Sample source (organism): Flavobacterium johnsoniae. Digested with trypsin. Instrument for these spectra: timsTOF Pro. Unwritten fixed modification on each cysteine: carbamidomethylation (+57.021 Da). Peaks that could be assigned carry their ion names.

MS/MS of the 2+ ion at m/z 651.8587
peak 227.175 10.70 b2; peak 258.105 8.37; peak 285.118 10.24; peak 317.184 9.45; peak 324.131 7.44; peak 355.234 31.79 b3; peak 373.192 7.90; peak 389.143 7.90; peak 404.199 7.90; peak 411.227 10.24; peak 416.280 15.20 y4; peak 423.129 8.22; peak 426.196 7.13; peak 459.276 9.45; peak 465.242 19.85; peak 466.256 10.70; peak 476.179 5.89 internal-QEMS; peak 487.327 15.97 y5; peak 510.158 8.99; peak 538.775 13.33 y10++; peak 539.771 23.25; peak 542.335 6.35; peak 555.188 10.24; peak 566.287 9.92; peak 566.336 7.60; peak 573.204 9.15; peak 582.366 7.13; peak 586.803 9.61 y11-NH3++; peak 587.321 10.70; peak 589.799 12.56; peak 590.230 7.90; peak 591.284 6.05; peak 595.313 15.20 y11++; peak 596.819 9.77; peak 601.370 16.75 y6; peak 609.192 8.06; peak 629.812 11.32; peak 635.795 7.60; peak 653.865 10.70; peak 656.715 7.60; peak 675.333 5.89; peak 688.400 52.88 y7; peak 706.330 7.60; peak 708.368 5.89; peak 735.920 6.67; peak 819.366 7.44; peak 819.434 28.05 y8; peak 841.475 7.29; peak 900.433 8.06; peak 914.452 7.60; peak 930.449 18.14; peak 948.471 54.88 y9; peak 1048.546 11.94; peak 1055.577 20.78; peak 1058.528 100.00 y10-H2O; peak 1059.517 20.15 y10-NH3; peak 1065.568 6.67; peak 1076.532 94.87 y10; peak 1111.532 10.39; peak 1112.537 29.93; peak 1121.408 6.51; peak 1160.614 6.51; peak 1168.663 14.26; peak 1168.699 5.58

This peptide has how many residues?
Peptide length = 12 residues.

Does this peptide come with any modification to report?
Negative.

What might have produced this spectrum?
IIQEMSNAGIVK - 0.99

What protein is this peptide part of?
Transcriptional regulator, MarR family with acetyltransferase activity (SAMN05444388_10775, A0A1M5QMD6), residues 74 to 85.